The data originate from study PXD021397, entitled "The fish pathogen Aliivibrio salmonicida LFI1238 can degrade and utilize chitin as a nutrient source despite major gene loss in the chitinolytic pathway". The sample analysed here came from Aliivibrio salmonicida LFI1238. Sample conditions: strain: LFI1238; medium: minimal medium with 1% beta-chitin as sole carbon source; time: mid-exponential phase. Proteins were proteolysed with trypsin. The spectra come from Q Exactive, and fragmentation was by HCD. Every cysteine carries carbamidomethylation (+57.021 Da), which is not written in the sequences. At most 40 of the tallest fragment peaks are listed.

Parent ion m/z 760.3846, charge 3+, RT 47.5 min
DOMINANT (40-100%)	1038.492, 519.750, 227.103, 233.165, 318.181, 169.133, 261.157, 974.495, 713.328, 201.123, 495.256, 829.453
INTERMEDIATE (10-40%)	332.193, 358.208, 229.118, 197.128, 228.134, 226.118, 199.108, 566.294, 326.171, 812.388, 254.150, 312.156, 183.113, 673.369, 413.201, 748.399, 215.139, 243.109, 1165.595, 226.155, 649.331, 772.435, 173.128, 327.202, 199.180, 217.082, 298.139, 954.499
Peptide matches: {"LFGLGGQVGPVTDPEVM(ox)AYANK": 0.99}
Calculated monoisotopic mass: 2278.1304 Da | Precursor mass error: +0.7 ppm | Share of listed intensity explained: 81% | Cleavages seen: 10 of 21 | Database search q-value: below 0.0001 | Protein's organism: Aliivibrio salmonicida | Order not shown by the fragments: L1-F2, L4-Q7, P10-D13, P14-V16, A20-K22
Fragment matches: 169.133 (int PV-CO) | 173.128 (int VT-CO) | 183.113 (int VT-H2O) | 197.128 (int PV) | 199.108 (int PE-CO) | 201.123 (int VT) | 217.082 (int TD) | 227.103 (int PE) | 228.134 (int QV) | 229.118 (int EV) | 233.165 (a2) | 243.109 (int GGQ) | 254.150 (int VGP) | 261.157 (b2) | 318.181 (b3) | 326.171 (int PEV) | 332.193 (y3) | 413.201 (int PVTD) | 495.256 (y4) | 519.750 (y9++) | 566.294 (y5) | 649.331 (y6-CH4SO) | 673.369 (b7) | 713.328 (y6) | 748.399 (y7-CH4SO) | 772.435 (b8) | 829.453 (b9) | 974.495 (y9-CH4SO) | 1038.492 (y9)